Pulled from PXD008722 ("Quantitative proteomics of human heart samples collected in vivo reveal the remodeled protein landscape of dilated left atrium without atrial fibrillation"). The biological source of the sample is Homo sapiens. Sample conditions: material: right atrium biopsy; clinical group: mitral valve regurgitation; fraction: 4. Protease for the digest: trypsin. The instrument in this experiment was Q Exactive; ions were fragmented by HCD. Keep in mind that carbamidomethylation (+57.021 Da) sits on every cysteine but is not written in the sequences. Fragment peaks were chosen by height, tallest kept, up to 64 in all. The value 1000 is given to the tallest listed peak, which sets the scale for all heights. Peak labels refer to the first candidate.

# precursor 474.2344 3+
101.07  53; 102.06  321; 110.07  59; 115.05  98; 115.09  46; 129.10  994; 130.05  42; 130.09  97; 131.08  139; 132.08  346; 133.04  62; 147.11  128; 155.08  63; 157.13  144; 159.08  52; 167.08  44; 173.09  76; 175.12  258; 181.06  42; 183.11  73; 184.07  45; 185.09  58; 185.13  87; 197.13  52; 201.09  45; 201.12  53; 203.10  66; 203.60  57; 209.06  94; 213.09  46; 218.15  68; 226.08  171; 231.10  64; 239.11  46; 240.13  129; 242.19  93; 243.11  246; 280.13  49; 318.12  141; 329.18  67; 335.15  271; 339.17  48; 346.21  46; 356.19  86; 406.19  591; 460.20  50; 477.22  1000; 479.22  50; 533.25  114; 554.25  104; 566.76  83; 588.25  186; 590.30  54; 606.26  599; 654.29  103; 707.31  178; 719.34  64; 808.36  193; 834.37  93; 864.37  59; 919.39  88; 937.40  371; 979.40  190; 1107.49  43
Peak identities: 175.12: y1+ | 335.15: y2+ | 406.19: y3+ | 203.60: y3++ | 477.22: y4+ | 239.11: y4++ | 606.26: y5+ | 707.31: y6+ | 808.36: y7+ | 937.40: y8+ | 533.25: y9++ | 243.11: b2+ | 356.19: b3+ | 318.12: y2-NH3+ | 460.20: y4-NH3+ | 588.25: y5-H2O+ | 919.39: y8-H2O+ | 226.08: b2-NH3+ | 339.17: b3-NH3+ | 173.09: internal-EA-CO | 185.09: internal-TT-H2O | 201.09: internal-EA | 203.10: internal-TT | 213.09: internal-ET-H2O | 231.10: internal-ET | 242.19: internal-LK | 101.07: imm. Q | 102.06: imm. E | 133.04: imm. C(cam)
Sequences that fit:
  NQLKETTEAACR, 99%
PTMs: only the fixed ones; Molecular formula: C56H97N19O22S; Explained intensity: 59%; Cleavages seen: 10 of 11; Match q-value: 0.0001; Protein's organism: Homo sapiens; Order not fixed by the main ion series: N1-Q2